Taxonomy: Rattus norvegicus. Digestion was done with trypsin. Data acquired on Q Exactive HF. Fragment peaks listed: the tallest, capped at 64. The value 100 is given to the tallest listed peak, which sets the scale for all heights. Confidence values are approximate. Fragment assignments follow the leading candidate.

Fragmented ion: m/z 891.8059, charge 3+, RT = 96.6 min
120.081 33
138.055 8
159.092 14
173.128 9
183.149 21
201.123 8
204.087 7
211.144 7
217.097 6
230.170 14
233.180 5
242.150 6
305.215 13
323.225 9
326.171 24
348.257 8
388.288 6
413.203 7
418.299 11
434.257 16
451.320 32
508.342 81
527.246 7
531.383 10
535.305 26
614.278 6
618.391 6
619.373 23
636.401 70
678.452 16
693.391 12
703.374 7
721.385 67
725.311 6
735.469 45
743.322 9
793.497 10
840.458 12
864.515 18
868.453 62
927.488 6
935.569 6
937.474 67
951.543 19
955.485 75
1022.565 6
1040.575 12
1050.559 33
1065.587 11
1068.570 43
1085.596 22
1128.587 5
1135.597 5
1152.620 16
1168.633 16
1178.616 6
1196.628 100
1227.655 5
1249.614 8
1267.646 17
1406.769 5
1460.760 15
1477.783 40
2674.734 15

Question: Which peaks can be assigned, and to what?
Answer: 451.320 [y1 +K[TMTpro]] | 508.342 [y2 +G] | 636.401 [y3 +Q] | 735.469 [y4 +V] | 864.515 [y5 +E] | 951.543 [y6 +S] | 1065.587 [y7 +N] | 1152.620 [y8 +S] | 1267.646 [y9 +D] | 1477.783 [y11 +PI] | 434.257 [b1 +[TMTpro]-E] | 535.305 [b2 +T] | 721.385 [b3 +W] | 868.453 [b4 +F] | 955.485 [b5 +S] | 1068.570 [b6 +L] | 1196.628 [b7 +Q] | 1406.769 [b9 +PI] | 618.391 [y3-H2O] | 619.373 [y3-NH3] | 1135.597 [y8-NH3] | 1460.760 [y11-NH3] | 703.374 [b3-H2O] | 937.474 [b5-H2O] | 1050.559 [b6-H2O] | 1178.616 [b7-H2O] | 693.391 [a3] | 840.458 [a4] | 927.488 [a5] | 1040.575 [a6] | 1168.633 [a7] | 173.128 [internal-SL-CO] | 183.149 [internal-PI-CO] | 201.123 [internal-SL] | 211.144 [internal-PI] | 242.150 [internal-LQ] | 326.171 [internal-PID] | 413.203 [internal-PIDS] | 527.246 [internal-PIDSN] | 614.278 [internal-PIDSNS] | 120.081 [imm. F] | 159.092 [imm. W] | 305.215 [cleaved tag]

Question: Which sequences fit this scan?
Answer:
  [TMTpro]-ETWFSLQPIDSNSEVQGK[TMTpro] [very strong]